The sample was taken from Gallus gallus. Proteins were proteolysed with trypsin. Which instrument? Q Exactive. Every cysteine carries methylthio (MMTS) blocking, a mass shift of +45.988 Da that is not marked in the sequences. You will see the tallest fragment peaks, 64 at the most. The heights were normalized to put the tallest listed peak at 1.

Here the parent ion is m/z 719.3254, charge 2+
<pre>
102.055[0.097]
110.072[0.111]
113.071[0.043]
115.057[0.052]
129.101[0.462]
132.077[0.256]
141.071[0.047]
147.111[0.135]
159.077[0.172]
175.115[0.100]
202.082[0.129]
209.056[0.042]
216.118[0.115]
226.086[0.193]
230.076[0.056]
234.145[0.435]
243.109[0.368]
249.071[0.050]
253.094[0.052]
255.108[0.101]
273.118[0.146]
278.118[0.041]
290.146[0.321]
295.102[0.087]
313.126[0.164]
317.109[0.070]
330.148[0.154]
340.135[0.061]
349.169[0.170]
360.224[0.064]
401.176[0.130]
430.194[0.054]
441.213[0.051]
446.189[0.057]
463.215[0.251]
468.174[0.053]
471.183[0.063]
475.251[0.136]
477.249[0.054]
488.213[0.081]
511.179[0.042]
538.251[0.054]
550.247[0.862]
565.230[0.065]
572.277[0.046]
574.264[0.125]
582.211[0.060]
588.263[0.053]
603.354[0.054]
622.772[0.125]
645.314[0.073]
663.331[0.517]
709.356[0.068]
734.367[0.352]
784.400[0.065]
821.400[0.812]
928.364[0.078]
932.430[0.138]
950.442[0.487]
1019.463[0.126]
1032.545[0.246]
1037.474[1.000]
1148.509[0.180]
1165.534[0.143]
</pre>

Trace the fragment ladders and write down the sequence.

The precursor's neutral mass is 1436.636 Da, given m/z 719.3254 and charge 2+.

From the C-terminus, the y series, with water plus one proton (19.018) as its origin:
y1 147.111: +128.093 = K
y2 234.145: +87.034 = S
y3 349.169: +115.024 = D
y4 463.215: +114.046 = N
y5 550.247: +87.032 = S
y6 663.331: +113.084 = L/I
y7 734.367: +71.036 = A
y8 821.400: +87.033 = S
y9 950.442: +129.042 = E
y10 1037.474: +87.032 = S
y11 1165.534: +128.060 = Q
Beyond the last y ion, up to the whole peptide (MH+): 272.11 = unidentified residues

Starting from a proton (1.007), the b series reads from the N-terminus:
b2 159.077: +158.070 = a mass that would fit A + S, or G + T
b3 273.118: +114.041 = N
b4 401.176: +128.058 = Q
b5 488.213: +87.037 = S

What the steps support is <gap 158.070>NQSESALSNDSK; they leave the rest open. L = Leu or Ile.

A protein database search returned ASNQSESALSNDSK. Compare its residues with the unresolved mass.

The gap of 158.070 is AS, calculated 158.069.
Peptide mass: 1436.638 Da (calculated).

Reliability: 99%
Annotation: 1037.474 -> y10; 550.247 -> y5; 821.400 -> y8; 663.331 -> y6; 950.442 -> y9; 129.101 -> y1-H2O; 234.145 -> y2; 243.109 -> int. NQ; 734.367 -> y7; 463.215 -> y4; 1148.509 -> y11-NH3; 159.077 -> b2; 349.169 -> y3; 273.118 -> b3; 1165.534 -> y11; 932.430 -> y9-H2O; 147.111 -> y1; 401.176 -> b4; 202.082 -> int. SN; 1019.463 -> y10-H2O; 574.264 -> y11-H2O^2+; 255.108 -> b3-H2O; 102.055 -> imm E; 488.213 -> b5; 645.314 -> y6-H2O; 317.109 -> int. SND; 471.183 -> b5-NH3; 446.189 -> y4-NH3; 230.076 -> int. ND; 430.194 -> int. LSND